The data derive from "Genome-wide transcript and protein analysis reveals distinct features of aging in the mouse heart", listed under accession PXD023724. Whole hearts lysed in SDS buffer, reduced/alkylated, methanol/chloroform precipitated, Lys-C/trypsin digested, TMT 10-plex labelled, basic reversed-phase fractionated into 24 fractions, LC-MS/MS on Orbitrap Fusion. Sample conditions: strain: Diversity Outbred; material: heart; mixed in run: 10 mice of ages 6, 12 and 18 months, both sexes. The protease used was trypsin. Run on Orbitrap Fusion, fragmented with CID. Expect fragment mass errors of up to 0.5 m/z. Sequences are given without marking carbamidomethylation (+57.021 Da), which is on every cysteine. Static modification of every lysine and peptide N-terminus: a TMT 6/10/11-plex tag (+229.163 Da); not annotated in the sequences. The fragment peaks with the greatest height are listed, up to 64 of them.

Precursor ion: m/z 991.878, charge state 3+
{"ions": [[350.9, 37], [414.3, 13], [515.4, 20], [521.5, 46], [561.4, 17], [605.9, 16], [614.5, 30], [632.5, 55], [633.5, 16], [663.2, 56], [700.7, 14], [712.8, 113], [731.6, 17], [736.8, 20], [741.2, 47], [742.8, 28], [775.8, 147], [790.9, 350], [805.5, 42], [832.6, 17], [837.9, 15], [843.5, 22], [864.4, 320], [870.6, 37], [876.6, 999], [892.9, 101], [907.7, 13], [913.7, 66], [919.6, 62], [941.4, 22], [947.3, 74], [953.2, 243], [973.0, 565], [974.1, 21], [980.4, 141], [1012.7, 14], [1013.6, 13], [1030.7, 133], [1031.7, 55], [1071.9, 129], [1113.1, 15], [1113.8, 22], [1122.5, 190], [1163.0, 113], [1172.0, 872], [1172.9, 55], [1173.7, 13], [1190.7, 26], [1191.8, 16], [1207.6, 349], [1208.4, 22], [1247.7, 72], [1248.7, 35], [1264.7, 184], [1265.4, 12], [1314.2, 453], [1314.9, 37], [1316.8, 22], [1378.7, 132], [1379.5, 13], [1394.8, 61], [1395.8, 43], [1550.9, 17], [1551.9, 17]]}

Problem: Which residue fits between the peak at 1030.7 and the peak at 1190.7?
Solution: The residue matching the gap of 160.0 is cysteine (C) with carbamidomethylation, residue mass 160.0.

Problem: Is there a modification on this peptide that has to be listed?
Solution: Nope.

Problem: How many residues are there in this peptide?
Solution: 24 residues.

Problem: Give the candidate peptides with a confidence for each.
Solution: LKPPFPADVGVFGCPTTVANVETV
Posterior probability: 0.99
Other possibilities: none

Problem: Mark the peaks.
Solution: {"b2(2+)": 350.9, "b5(2+)": 521.5, "y6-H2O": 614.5, "y6": 632.5, "y6+i": 633.5, "b8(2+)": 663.2, "b9(2+)": 712.8, "b10(2+)": 741.2, "b11(2+)": 790.9, "b12(2+)": 864.4, "b13(2+)": 892.9, "b14(2+)": 973.0, "y10": 1030.7, "y10+i": 1031.7, "b16(2+)": 1071.9, "b17(2+)": 1122.5, "b18-H2O(2+)": 1163.0, "b18(2+)": 1172.0, "y11": 1190.7, "y11+i": 1191.8, "b19(2+)": 1207.6, "y12": 1247.7, "y12+i": 1248.7, "b20(2+)": 1264.7, "b21(2+)": 1314.2, "b22(2+)": 1378.7, "y13": 1394.8, "y13+i": 1395.8, "y15": 1550.9, "y15+i": 1551.9}

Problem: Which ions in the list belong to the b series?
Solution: b2, b5, b8, b9, b10, b11, b12, b13, b14, b16, b17, b18, b19, b20, b21 and b22.